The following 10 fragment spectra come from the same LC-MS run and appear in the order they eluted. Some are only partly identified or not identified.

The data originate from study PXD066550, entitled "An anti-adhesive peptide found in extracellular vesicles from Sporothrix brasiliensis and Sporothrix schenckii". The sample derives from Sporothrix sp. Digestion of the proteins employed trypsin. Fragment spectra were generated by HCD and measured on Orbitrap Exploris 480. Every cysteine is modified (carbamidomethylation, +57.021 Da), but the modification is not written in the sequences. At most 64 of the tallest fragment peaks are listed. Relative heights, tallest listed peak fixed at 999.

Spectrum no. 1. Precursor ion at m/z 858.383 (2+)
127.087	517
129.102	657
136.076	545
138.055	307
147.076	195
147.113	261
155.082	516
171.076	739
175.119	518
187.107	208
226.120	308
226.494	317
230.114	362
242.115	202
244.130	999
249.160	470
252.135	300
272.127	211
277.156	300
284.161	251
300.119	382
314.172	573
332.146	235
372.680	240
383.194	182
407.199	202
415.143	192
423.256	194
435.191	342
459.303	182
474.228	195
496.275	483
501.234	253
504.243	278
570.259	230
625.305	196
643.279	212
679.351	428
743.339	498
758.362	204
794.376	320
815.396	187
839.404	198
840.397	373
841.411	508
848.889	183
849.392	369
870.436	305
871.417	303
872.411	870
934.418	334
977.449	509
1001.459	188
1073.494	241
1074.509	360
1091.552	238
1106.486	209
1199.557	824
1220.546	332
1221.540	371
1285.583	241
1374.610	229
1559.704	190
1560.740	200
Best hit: LYAM[Oxidation]NEQNMNSVER with an M+1 precursor
Conf.: 0.90
Molecular formula: C69H111N21O26S2
Matched intensity: 18%
Protein match: Transporter of the ATP-binding cassette (ABC) (YBT1, A0ABP0BUM0)
Stretches of unproven order: L1-Y2, A3-M4, N8-E13
Explained peaks: {"136.076": "imm. Y", "175.119": "y1", "249.160": "a2", "277.156": "b2", "848.889": "parent-H2O++", "849.392": "y7", "977.449": "y8", "1106.486": "y9", "1220.546": "y10", "1221.540": "y10 isotope", "1374.610": "y12-CH4SO"}

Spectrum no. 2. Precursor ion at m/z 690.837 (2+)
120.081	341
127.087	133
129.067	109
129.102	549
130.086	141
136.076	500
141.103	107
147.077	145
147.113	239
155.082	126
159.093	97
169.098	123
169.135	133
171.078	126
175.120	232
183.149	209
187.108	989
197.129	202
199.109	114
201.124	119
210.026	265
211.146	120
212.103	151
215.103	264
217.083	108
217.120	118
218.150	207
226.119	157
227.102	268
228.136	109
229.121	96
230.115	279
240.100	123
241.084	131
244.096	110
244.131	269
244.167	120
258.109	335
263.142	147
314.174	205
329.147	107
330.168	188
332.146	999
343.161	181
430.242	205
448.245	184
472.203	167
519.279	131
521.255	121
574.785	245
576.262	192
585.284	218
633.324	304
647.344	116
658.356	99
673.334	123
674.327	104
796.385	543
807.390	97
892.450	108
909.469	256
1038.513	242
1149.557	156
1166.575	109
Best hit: DVQELYNATE[Methyl]GK
Conf.: 0.35
Explained peaks: {"129.102": "y1-H2O", "130.086": "y1-NH3", "136.076": "imm. Y", "147.113": "y1", "187.108": "a2", "215.103": "b2", "330.168": "y3-NH3", "343.161": "b3", "448.245": "y4", "472.203": "b4", "519.279": "y5", "574.785": "y10-H2O++", "585.284": "b5", "633.324": "y6", "796.385": "y7", "892.450": "y8-NH3", "909.469": "y8", "1038.513": "y9", "1149.557": "y10-NH3", "1166.575": "y10"}

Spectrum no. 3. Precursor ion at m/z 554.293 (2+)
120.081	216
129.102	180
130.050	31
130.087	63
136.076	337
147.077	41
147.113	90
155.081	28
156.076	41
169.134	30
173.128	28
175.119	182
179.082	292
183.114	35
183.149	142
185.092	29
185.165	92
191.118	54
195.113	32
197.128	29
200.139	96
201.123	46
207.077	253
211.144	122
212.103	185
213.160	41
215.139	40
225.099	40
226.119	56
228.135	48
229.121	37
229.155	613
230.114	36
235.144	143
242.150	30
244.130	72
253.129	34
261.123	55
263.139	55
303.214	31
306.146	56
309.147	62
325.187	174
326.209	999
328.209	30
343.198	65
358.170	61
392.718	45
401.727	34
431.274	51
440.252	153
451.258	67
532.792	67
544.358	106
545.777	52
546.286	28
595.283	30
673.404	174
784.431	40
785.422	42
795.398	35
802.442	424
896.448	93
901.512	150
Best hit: [Carbamyl]-YVEELQKR
Conf.: 0.80
Explained peaks: {"136.076": "imm. Y", "175.119": "y1", "179.082": "a1", "207.077": "b1", "303.214": "y2", "306.146": "b2", "392.718": "y6-H2O++", "401.727": "y6++", "431.274": "y3", "451.258": "y7++", "544.358": "y4", "545.777": "parent-NH3++", "673.404": "y5", "784.431": "y6-H2O", "785.422": "y6-NH3", "802.442": "y6", "901.512": "y7"}

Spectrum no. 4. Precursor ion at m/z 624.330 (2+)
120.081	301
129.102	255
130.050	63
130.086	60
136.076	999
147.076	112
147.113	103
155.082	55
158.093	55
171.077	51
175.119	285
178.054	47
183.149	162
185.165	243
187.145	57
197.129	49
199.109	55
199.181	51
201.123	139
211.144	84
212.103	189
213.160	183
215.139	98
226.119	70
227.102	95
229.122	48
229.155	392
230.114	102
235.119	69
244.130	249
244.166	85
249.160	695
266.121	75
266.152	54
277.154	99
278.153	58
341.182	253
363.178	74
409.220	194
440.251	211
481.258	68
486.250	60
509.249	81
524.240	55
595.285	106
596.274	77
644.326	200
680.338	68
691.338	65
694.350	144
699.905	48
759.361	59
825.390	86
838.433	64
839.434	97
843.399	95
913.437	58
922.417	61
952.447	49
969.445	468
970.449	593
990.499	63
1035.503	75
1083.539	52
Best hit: LVIYDPEVDGK
Conf.: 0.85
Molecular formula: C57H90N12O19
Matched intensity: 25%
Protein match: 60S ribosomal protein L4B (RPL4B, A0ABP0D1H4)
Stretches of unproven order: L1-V2, Y4-D5, P6-G10
Explained peaks: {"129.102": "y1-H2O", "130.086": "y1-NH3", "136.076": "imm. Y", "147.113": "y1", "185.165": "a2", "213.160": "b2", "509.249": "y9-H2O++", "644.326": "y6", "922.417": "y8", "1035.503": "y9", "1083.539": "b10-H2O"}

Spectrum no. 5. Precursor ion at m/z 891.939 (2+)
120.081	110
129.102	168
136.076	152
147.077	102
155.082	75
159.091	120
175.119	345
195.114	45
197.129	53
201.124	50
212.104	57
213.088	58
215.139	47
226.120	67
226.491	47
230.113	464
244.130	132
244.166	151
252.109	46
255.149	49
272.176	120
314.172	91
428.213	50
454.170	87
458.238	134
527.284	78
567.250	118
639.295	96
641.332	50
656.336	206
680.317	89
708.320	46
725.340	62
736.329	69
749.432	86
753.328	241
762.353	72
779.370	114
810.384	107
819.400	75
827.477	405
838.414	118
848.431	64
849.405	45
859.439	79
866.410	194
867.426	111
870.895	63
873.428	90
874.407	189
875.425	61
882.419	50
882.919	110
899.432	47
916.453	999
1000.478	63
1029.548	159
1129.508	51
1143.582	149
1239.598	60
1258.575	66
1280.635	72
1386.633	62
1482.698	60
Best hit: WLSDHNIPYPTPADR with an M+1 precursor
Conf.: 0.99
Molecular formula: C81H116N22O24
Matched intensity: 46%
Protein match: MSC1 protein (SEUCBS140593_003619, A0ABP0BGK9)
Stretches of unproven order: W1-L2, S3-D4, P10-T11, P12-D14
Explained peaks: {"136.076": "imm. Y", "159.091": "imm. W", "175.119": "y1", "201.124": "LS internal", "252.109": "HN internal", "272.176": "a2", "454.170": "SDHN internal", "458.238": "y4", "639.295": "b5", "656.336": "y6", "725.340": "a6", "753.328": "b6", "819.400": "y7", "866.410": "b7", "882.419": "parent-H2O++", "882.919": "parent-NH3++", "899.432": "y8-NH3", "916.453": "y8", "1029.548": "y9", "1143.582": "y10", "1280.635": "y11", "1482.698": "y13"}

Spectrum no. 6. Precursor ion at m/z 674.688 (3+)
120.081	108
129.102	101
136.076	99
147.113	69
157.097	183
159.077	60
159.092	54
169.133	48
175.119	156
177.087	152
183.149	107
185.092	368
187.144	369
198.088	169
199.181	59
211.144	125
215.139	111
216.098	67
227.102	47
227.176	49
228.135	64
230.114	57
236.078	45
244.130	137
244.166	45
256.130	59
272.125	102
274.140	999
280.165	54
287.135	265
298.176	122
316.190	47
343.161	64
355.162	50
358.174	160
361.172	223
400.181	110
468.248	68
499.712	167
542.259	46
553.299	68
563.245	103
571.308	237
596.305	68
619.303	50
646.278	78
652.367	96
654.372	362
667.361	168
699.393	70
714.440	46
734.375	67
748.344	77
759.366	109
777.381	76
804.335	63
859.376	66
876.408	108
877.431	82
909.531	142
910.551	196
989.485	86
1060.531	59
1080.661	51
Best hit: HYDSVAMHGLPVGVQVVGR with an M+1 precursor
Conf.: 0.65
Explained peaks: {"136.076": "imm. Y", "175.119": "y1", "499.712": "b9++", "714.440": "y7", "804.335": "b7", "910.551": "y9", "1080.661": "y11"}

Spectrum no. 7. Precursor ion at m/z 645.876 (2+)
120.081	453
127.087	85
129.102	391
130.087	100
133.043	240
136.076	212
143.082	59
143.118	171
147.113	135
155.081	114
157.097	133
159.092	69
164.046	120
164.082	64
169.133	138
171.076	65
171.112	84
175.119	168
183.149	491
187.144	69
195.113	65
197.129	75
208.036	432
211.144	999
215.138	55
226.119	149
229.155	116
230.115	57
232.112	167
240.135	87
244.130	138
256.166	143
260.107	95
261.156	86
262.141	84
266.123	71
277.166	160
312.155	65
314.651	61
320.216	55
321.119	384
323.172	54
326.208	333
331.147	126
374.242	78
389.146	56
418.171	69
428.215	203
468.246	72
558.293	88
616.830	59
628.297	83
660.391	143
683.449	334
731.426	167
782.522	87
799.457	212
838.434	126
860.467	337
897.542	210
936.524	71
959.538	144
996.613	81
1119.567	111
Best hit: [Carbamyl]-IVVHPELVVDK
Conf.: 0.40
Explained peaks: {"129.102": "a1", "130.087": "y1-NH3", "147.113": "y1", "157.097": "b1", "244.130": "y2-H2O", "256.166": "b2", "262.141": "y2", "799.457": "y7", "936.524": "y8"}

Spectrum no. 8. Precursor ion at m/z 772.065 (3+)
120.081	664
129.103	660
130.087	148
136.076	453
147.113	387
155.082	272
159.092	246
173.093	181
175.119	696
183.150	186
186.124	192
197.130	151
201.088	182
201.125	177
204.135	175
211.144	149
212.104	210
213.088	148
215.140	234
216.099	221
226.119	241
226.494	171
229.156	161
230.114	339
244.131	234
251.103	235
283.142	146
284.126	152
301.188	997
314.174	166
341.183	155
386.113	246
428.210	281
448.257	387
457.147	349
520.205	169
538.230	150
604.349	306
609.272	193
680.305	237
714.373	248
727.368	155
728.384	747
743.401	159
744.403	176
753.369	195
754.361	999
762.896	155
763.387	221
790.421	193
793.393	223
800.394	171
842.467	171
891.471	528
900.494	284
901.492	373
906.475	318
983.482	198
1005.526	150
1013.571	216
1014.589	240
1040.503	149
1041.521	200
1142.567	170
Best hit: GKLETNAPGDGPNAVTWGVFPGK with an M+2 precursor
Conf.: 0.95
Also possible: GKLETNAPGDGPN[Deamidated]AVTWGVFPGK with an M+1 precursor (0.05)
Molecular formula: C104H158N28O32
Matched intensity: 35%
Stretches of unproven order: G1-K2, L3-A7, P8-D10, P12-V15, G18-V19
Explained peaks (top candidate): {"120.081": "imm. F", "129.103": "y1-H2O", "130.087": "y1-NH3", "147.113": "y1", "159.092": "imm. W", "186.124": "b2", "204.135": "y2", "226.119": "APG internal", "283.142": "NAP internal", "301.188": "y3", "448.257": "y4", "538.230": "PGDGPN internal", "604.349": "y6", "714.373": "b7", "753.369": "b16-NH3++", "790.421": "y7", "891.471": "y8", "983.482": "b10", "1040.503": "b11"}

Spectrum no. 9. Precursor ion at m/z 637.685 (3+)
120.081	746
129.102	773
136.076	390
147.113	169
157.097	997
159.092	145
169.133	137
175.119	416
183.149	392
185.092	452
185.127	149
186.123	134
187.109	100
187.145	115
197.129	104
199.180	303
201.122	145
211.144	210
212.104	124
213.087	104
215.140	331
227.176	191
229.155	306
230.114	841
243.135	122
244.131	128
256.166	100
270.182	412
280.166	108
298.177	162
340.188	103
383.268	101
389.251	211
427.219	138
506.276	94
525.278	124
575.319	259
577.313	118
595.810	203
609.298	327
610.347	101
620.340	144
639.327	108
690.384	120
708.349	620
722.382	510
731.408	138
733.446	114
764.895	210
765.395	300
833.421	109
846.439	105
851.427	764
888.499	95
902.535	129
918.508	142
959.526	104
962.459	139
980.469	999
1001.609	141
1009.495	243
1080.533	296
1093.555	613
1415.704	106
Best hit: [Carbamyl]-LLIIPTHAYDADEIKR
Conf.: 0.85
Molecular formula: C86H139N23O26
Matched intensity: 33%
Stretches of unproven order: P5-T6, A11-K15
Explained peaks: {"129.102": "a1", "136.076": "imm. Y", "157.097": "b1", "175.119": "y1", "270.182": "b2", "383.268": "b3", "609.298": "y10++", "708.349": "y12++", "731.408": "y6", "764.895": "y13++", "765.395": "y13++ isotope", "846.439": "y7", "902.535": "b8", "1009.495": "y8", "1080.533": "y9", "1415.704": "y12"}

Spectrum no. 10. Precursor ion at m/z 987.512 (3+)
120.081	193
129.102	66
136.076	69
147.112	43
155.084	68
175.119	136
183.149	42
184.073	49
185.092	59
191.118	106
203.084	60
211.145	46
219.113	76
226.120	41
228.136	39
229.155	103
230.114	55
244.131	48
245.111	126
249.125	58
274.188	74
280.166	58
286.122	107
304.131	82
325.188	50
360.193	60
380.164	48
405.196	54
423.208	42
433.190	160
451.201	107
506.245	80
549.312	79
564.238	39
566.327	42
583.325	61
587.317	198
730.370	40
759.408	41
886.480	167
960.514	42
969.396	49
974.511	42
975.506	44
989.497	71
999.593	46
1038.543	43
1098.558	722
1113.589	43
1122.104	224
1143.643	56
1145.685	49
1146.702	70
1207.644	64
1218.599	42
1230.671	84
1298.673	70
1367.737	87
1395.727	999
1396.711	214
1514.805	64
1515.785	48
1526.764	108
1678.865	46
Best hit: no peptide assigned